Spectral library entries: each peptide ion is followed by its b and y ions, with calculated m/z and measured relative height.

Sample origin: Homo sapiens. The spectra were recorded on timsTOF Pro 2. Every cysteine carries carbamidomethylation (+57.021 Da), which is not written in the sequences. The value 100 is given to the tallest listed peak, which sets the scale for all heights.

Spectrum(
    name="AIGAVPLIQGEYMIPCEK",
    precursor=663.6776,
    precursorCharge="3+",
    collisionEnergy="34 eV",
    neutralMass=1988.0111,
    ms2={
    242.150: (46.8, "b3"),
    313.187: (51.8, "b4"),
    412.255: (71.2, "b5"),
    436.186: (71.9, "y3"),
    533.239: (100.0, "y4"),
    535.238: (53.2, "y8^2+"),
    622.392: (43.9, "b7"),
    627.778: (40.3, "y10^2+"),
    646.323: (37.4, "y5"),
    735.476: (30.9, "b8"),
    777.363: (13.0, "y6"),
    789.389: (86.3, "y13^2+"),
    920.556: (43.2, "b10"),
    940.427: (33.1, "y7"),
    959.494: (37.4, "y17^2+"),
    1049.599: (33.8, "b11"),
    1126.491: (35.3, "y9"),
    1212.662: (38.8, "b12"),
    1577.770: (6.5, "y13")
}
)

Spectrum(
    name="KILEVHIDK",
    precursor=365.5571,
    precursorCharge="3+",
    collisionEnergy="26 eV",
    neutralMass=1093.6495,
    ms2={
    262.140: (100.0, "y2"),
    375.224: (65.4, "y3"),
    484.313: (66.9, "b4"),
    512.283: (77.7, "y4"),
    583.381: (91.6, "b5"),
    611.351: (62.3, "y5"),
    720.440: (75.4, "b6"),
    740.394: (94.6, "y6"),
    853.478: (56.2, "y7")
}
)

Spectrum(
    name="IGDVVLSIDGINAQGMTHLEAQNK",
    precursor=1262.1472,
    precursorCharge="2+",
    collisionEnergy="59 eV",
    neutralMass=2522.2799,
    ms2={
    147.113: (8.3, "y1"),
    385.208: (67.6, "b4"),
    484.277: (69.4, "b5"),
    589.294: (71.3, "y5"),
    597.361: (70.4, "b6"),
    684.393: (47.2, "b7"),
    702.378: (88.9, "y6"),
    797.477: (59.3, "b8"),
    839.437: (100.0, "y7"),
    912.504: (42.6, "b9"),
    940.485: (53.7, "y8"),
    969.525: (40.7, "b10"),
    1071.525: (9.3, "y9"),
    1082.609: (45.4, "b11"),
    1128.547: (59.3, "y10"),
    1256.605: (88.9, "y11"),
    1267.689: (21.3, "b13"),
    1441.685: (65.7, "y13"),
    1452.769: (8.3, "b15"),
    1554.769: (8.3, "y14")
}
)

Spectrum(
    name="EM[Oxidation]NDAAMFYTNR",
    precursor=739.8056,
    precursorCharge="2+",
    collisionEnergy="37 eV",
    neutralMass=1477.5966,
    ms2={
    390.210: (56.4, "y3"),
    553.273: (100.0, "y4"),
    648.229: (28.2, "b6"),
    700.341: (27.5, "y5"),
    779.270: (39.6, "b7"),
    831.382: (61.8, "y6"),
    902.419: (56.4, "y7"),
    973.456: (27.5, "y8"),
    1202.526: (28.2, "y10")
}
)

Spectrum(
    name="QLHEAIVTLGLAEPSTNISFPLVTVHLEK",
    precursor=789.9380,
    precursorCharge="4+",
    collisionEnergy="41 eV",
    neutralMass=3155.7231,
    ms2={
    147.113: (2.4, "y1"),
    276.155: (13.4, "y2"),
    313.187: (46.0, "y5^2+"),
    363.711: (41.7, "y6^2+"),
    379.209: (20.8, "b3"),
    389.239: (23.0, "y3"),
    396.224: (44.1, "b7^2+"),
    413.245: (2.9, "y7^2+"),
    446.748: (29.7, "b8^2+"),
    503.290: (30.5, "b9^2+"),
    508.251: (58.3, "b4"),
    518.313: (27.5, "y9^2+"),
    526.298: (35.3, "y4"),
    531.801: (100.0, "b10^2+"),
    579.289: (30.5, "b5"),
    588.343: (26.2, "b11^2+"),
    591.848: (24.1, "y10^2+"),
    623.861: (22.7, "b12^2+"),
    625.367: (27.5, "y5"),
    688.383: (29.4, "b13^2+"),
    692.373: (71.9, "b6"),
    726.414: (68.7, "y6"),
    780.425: (12.0, "b15^2+"),
    791.441: (55.4, "b7"),
    799.451: (17.7, "y14^2+"),
    825.483: (39.3, "y7"),
    830.949: (25.1, "b16^2+"),
    842.967: (8.0, "y15^2+"),
    891.493: (86.4, "y16^2+"),
    892.489: (74.3, "b8"),
    938.567: (18.7, "y8"),
    944.512: (18.4, "b18^2+"),
    956.015: (30.0, "y17^2+"),
    988.028: (24.1, "b19^2+"),
    991.533: (24.3, "y18^2+"),
    1005.573: (39.8, "b9"),
    1035.620: (47.9, "y9"),
    1061.563: (10.4, "b20^2+"),
    1062.594: (81.3, "b10"),
    1076.586: (25.4, "y20^2+"),
    1133.128: (29.2, "y21^2+"),
    1175.678: (16.8, "b11"),
    1182.688: (17.7, "y10"),
    1183.652: (19.5, "y22^2+"),
    1246.715: (10.2, "b12"),
    1269.720: (51.1, "y11"),
    1375.758: (2.9, "b13"),
    1382.804: (10.2, "y12"),
    1496.847: (5.3, "y13")
}
)